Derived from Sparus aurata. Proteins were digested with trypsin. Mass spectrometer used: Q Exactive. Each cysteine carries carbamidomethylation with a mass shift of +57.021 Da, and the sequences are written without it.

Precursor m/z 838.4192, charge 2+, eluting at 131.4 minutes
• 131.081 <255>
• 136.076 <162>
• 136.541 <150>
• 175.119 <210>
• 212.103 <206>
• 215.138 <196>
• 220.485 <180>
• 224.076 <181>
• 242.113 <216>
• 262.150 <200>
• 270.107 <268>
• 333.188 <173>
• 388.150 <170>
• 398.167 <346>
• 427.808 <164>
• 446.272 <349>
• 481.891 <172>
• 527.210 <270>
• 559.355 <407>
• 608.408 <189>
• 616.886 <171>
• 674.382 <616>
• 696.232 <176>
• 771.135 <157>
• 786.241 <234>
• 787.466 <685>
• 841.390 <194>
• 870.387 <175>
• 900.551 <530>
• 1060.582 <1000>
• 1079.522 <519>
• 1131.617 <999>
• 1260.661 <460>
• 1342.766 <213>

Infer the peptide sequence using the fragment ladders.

A precursor at m/z 838.4192 with charge 2+ means a neutral mass of 1674.824 Da.

y series from the C-terminal end, starting value H2O + H+ (19.018):
y1 175.119: +156.101 = R
y2 262.150: +87.031 = S
y3 333.188: +71.038 = A
y4 446.272: +113.084 = L/I
y5 559.355: +113.083 = L/I
y6 674.382: +115.027 = D
y7 787.466: +113.084 = L/I
y8 900.551: +113.085 = L/I
y9 1060.582: +160.031 = C(+57.02)
y10 1131.617: +71.035 = A
y11 1260.661: +129.044 = E
The last y ion falls 415.17 short of MH+, which corresponds to a gap, left open

The steps fix <gap 415.17>EACLLDLLASR, where a mass stands for residues that they leave open. L stands for leucine or isoleucine, which have the same mass.

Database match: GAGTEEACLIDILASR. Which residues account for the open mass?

The gap of 415.17 is GAGTE, calculated 415.170.
Peptide mass: 1674.825 Da (calculated).

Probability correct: 99%
Peak annotations: [(175.119, "y1"), (262.150, "y2"), (333.188, "y3"), (446.272, "y4"), (559.355, "y5"), (674.382, "y6"), (787.466, "y7"), (900.551, "y8"), (1060.582, "y9"), (1131.617, "y10"), (1260.661, "y11"), (398.167, "b5-H2O"), (527.210, "b6-H2O")]